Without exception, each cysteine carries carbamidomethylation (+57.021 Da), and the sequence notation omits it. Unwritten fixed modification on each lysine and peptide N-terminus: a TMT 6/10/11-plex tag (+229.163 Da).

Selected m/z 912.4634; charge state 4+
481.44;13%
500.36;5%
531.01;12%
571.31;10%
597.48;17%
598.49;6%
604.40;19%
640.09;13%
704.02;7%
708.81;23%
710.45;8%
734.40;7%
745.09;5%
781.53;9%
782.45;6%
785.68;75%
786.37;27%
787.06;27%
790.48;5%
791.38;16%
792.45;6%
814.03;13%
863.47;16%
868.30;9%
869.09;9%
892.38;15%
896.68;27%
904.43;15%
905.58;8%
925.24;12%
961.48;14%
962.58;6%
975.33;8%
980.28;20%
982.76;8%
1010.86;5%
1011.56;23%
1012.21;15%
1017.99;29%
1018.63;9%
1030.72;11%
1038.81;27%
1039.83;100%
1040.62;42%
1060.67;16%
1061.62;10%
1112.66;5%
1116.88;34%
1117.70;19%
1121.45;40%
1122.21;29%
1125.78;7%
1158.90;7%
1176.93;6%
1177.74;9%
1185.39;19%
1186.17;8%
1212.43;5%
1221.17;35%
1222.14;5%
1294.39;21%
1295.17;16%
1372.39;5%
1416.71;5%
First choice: QAAAYGLGVM[+15.9949]AQYGGDNYRPFCTEALPLLVR
Conf.: confident
Next best: none
Theoretical neutral mass: 3645.8275 Da
Precursor mass error: -0.8 ppm
Matched intensity: 50%
Cleavages seen: 17 of 30
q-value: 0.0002
Organism: Homo sapiens
Peaks accounted for:
481.44;13% (?)
500.36;5% (?)
531.01;12% (?)
571.31;10% (b4)
597.48;17% (y5)
598.49;6% (y5 13C)
604.40;19% (?)
640.09;13% (?)
704.02;7% (?)
708.81;23% (?)
710.45;8% (y6)
734.40;7% (b5)
745.09;5% (?)
781.53;9% (y7)
782.45;6% (?)
785.68;75% (b13 2+)
786.37;27% (?)
787.06;27% (?)
790.48;5% (y20 3+)
791.38;16% (b6)
792.45;6% (b6 13C)
814.03;13% (?)
863.47;16% (y22 3+)
868.30;9% (?)
869.09;9% (?)
892.38;15% (?)
896.68;27% (?)
904.43;15% (b7)
905.58;8% (b7 13C)
925.24;12% (y15 2+)
961.48;14% (b8)
962.58;6% (b8 13C)
975.33;8% (?)
980.28;20% (?)
982.76;8% (y16 2+)
1010.86;5% (?)
1011.56;23% (y9)
1012.21;15% (?)
1017.99;29% (?)
1018.63;9% (?)
1030.72;11% (?)
1038.81;27% (b18 2+)
1039.83;100% (y18 2+)
1040.62;42% (?)
1060.67;16% (b9)
1061.62;10% (b9 13C)
1112.66;5% (?)
1116.88;34% (b19 2+)
1117.70;19% (?)
1121.45;40% (y19 2+)
1122.21;29% (?)
1125.78;7% (?)
1158.90;7% (?)
1176.93;6% (?)
1177.74;9% (?)
1185.39;19% (y20 2+)
1186.17;8% (?)
1212.43;5% (?)
1221.17;35% (?)
1222.14;5% (?)
1294.39;21% (y22 2+)
1295.17;16% (?)
1372.39;5% (y24 2+)
1416.71;5% (?)

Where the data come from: Organism of origin: Homo sapiens. Sample details: fraction: 2. Cleaved with trypsin. Spectra were recorded on Orbitrap Fusion Lumos using CID fragmentation. Fragment tolerance: 0.5 m/z.